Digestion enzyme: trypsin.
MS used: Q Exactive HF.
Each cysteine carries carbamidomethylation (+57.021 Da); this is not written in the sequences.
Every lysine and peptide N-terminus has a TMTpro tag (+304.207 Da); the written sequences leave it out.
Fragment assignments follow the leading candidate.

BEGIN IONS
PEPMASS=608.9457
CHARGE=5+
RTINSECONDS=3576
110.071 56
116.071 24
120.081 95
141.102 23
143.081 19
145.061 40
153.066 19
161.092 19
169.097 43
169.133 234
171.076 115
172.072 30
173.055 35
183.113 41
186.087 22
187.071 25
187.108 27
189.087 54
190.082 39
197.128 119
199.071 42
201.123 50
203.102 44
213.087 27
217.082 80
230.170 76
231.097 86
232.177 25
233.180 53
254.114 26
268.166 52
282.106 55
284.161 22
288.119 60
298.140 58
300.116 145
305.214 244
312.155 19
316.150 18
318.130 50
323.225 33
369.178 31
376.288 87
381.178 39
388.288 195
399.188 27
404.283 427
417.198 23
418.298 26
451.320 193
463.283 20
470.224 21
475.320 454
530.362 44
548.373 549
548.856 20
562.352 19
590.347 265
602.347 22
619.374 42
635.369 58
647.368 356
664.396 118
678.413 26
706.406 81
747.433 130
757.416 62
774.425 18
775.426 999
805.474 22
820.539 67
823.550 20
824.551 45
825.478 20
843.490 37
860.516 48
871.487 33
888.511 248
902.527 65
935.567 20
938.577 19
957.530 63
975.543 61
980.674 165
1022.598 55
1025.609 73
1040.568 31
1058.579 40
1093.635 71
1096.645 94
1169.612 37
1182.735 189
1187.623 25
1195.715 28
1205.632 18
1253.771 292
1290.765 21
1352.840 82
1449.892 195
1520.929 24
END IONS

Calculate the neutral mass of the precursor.
Evaluating 5 × (m/z − 1.00728) gives 3039.692 Da.

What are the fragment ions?
451.320 is y1, 548.373 is y2, 980.674 is y3, 1182.735 is y5, 1253.771 is y6, 1352.840 is y7, 1449.892 is y8, 1520.929 is y9, 404.283 is b1, 475.320 is b2, 590.347 is b3, 647.368 is b4, 775.426 is b5, 888.511 is b6, 975.543 is b7, 1205.632 is b9, 530.362 is y2-H2O, 757.416 is b5-H2O, 871.487 is b6-NH3, 957.530 is b7-H2O, 1058.579 is b8-H2O, 1187.623 is b9-H2O, 376.288 is a1, 562.352 is a3, 619.374 is a4, 747.433 is a5, 860.516 is a6, 141.102 is int(AP-CO), 145.061 is int(DG-CO), 161.092 is int(ST-CO), 169.097 is int(AP), 169.133 is int(PV-CO), 171.076 is int(ST-H2O), 173.055 is int(DG), 183.113 is int(IS-H2O), 186.087 is int(GQ), 187.071 is int(AD), 187.108 is int(VS), 189.087 is int(ST), 197.128 is int(PV), 199.071 is int(SE-H2O), 201.123 is int(IS), 203.102 is int(TE-CO), 213.087 is int(TE-H2O), 217.082 is int(SE), 231.097 is int(TE), 268.166 is int(APV), 288.119 is int(SEA), 298.140 is int(EAP), 300.116 is int(STE-H2O), 316.150 is int(EVS), 318.130 is int(STE), 417.198 is int(STEV), 470.224 is int(PVASD), 635.369 is int(SDK), 706.406 is int(ASDK), 902.527 is int(PVASDK), 305.214 is tag ion

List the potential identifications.
1) VADGQISTEVSEAPVASDKPK	confident

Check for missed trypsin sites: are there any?
No site was missed.